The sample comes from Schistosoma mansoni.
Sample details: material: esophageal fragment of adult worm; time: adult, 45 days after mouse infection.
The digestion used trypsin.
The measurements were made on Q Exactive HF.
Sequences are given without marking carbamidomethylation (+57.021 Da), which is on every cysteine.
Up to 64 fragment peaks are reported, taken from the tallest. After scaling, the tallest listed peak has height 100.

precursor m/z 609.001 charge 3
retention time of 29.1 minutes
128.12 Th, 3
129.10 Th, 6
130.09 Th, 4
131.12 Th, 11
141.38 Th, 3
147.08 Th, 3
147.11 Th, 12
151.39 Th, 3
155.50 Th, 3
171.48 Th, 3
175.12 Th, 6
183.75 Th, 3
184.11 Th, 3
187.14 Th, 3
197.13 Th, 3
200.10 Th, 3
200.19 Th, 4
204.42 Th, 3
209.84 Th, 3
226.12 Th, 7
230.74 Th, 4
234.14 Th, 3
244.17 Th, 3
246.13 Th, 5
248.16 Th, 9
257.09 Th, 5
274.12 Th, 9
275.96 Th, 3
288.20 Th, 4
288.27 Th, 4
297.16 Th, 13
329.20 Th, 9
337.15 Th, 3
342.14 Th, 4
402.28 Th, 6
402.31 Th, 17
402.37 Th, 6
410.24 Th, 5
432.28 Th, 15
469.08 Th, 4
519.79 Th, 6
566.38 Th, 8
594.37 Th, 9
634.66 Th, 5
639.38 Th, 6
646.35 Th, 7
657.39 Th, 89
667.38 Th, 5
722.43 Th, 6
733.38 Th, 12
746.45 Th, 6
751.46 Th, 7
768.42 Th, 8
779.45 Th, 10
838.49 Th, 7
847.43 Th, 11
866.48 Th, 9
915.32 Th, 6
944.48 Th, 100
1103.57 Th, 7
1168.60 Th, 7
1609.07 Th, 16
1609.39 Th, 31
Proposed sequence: INRPIQGSSSQPQALTK, probability 0.99
Modifications: none
Theoretical neutral mass: 1823.9854 Da
Share of listed intensity explained: 40%
Backbone bonds with an ion: 8 of 16
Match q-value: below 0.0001
Peaks accounted for: 657.39 is y6; 432.28 is y4; 297.16 is int(PQA); 147.11 is y1; 779.45 is b7; 594.37 is b5; 329.20 is y6^2; 248.16 is y2; 866.48 is b8; 566.38 is a5; 768.42 is y7-NH3; 1168.60 is b11; 838.49 is a8; 1103.57 is y11; 722.43 is b6; 639.38 is y6-H2O; 129.10 is y1-H2O; 410.24 is int(PQAL); 130.09 is y1-NH3; 184.11 is b3-NH3^2
Another precursor seems to contribute: LCPNSTGAEIR, charge 2, m/z 609.30; its peaks: 175.12 is y1; 274.12 is b2; 288.20 is y2; 646.35 is y6; 733.38 is y7; 847.43 is y8; 944.48 is y9